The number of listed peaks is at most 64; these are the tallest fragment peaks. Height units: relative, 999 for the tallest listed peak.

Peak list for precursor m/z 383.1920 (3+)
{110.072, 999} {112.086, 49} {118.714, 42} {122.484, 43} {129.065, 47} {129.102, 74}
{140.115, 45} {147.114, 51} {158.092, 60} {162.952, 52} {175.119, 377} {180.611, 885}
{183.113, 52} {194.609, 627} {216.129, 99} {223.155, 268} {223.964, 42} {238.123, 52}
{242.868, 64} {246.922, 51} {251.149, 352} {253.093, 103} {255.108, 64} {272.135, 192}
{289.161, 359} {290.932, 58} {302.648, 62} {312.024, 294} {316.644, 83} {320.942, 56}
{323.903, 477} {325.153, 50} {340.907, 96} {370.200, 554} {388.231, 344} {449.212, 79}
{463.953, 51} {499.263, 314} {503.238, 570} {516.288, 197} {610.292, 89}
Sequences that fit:
1. HIHDEQVNR | 0.99
Mods: none | Theoretical neutral mass: 1146.5530 Da | Explained intensity: 66% | Bond coverage: 7 of 8 | Neutral mass: 1146.554 Da
Explained peaks:
- 175.119: y1
- 289.161: y2
- 388.231: y3
- 516.288: y4
- 449.212: y7^2+
- 251.149: b2
- 194.609: b3^2+
- 503.238: b4
- 316.644: b5^2+
- 158.092: y1-NH3
- 272.135: y2-NH3
- 499.263: y4-NH3
- 370.200: b3-H2O
- 223.155: a2
- 253.093: int HD
- 110.072: imm. H
- 112.086: imm. R-NH3

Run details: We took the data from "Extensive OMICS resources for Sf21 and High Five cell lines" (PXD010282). Species in the dataset: Spodoptera frugiperda and Trichoplusia ni. The sample: strain: Sf21; material: cells; extract: tryptic peptides, high pH reversed-phase prefractionated; method: MaxQuant Andromeda peak list, HCD FTMS. Enzyme: trypsin. Peaks come from MaxQuant's processed lists, in which most multiply charged fragments are given as 1+.